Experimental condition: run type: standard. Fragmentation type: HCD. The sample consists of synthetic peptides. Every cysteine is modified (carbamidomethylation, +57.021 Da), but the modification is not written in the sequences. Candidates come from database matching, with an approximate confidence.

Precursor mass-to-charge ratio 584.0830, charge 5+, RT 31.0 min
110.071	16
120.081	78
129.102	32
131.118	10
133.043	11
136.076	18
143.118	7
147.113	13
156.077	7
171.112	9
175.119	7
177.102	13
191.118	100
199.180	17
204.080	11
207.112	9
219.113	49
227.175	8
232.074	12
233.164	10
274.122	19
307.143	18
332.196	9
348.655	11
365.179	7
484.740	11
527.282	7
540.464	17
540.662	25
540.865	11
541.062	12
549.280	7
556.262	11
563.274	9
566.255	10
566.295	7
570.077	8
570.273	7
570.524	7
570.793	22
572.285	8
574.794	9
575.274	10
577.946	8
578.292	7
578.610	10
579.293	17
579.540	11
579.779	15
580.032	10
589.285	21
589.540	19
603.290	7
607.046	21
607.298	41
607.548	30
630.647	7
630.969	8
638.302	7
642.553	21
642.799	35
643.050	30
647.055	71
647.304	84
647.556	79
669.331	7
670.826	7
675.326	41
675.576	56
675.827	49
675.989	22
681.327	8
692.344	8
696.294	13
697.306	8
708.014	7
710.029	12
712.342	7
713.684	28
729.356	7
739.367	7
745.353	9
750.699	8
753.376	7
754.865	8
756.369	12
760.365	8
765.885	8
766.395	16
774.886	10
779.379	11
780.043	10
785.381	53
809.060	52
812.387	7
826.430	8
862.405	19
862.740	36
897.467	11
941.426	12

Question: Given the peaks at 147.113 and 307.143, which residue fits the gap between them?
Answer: gap=160.030; residue=cysteine (C) with carbamidomethylation; residue mass=160.031

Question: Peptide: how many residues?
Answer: The peptide has 24 residues.

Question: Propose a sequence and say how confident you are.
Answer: AFLCASQLNEHQRIHTGEKPYECK [confident]

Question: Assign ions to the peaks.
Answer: 147.11 [y1+]; 307.14 [y2+]; 348.66 [y5++]; 556.26 [y9++]; 681.33 [y11++]; 549.28 [y13+++]; 675.99 [y16+++]; 713.68 [y17+++]; 756.37 [y18+++]; 785.38 [y19+++]; 809.06 [y20+++]; 862.41 [y21+++]; 540.46 [y22^5]; 219.11 [b2+]; 332.20 [b3+]; 129.10 [y1-H2O+]; 191.12 [a2+]; 110.07 [imm. H]; 120.08 [imm. F]; 133.04 [imm. C(cam)]; 136.08 [imm. Y]; 540.66 [y22^5 M+1]; 540.87 [y22^5 M+2]; 541.06 [y22^5 M+3]; 862.74 [y21+++ M+1]